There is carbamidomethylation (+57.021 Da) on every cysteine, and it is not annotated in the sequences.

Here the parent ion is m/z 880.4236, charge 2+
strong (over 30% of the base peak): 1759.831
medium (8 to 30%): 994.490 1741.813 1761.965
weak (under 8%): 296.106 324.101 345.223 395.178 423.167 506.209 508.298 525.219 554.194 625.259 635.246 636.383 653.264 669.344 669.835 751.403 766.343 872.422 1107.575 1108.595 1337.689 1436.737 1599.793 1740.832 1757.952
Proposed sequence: CYVTEIDQDKYAVR
ID confidence: very strong
Modifications: only the fixed ones | Precursor error: +4.5 ppm | Matched intensity: 79% | Bond coverage: 9 of 13 | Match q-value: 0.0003 | Protein: Filamin-A (Flna, Q8BTM8) | Protein positions: 2378-2391 | Precursor neutral mass: 1758.833 Da
Matched peaks: a2 (296.11), b2 (324.10), y3 (345.22), a3 (395.18), b3 (423.17), b4-H2O (506.21), y4 (508.30), b5-H2O (635.25), y5 (636.38), b5 (653.26), y11(2+) (669.34), y6 (751.40), b6 (766.34), y8 (994.49), y9 (1107.58), y11 (1337.69), y12 (1436.74), y13 (1599.79), p (1759.83)

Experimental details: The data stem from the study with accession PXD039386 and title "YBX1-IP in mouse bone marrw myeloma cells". The material is from Mus musculus. The sample: material: bone marrow myeloma cells; treatment: immunoprecipitation with anti-YBX1 antibody; extract: YBX1 immunoprecipitate, in-gel trypsin digest. The protease here was trypsin. MS instrument: Q Exactive HF | fragmentation: CID.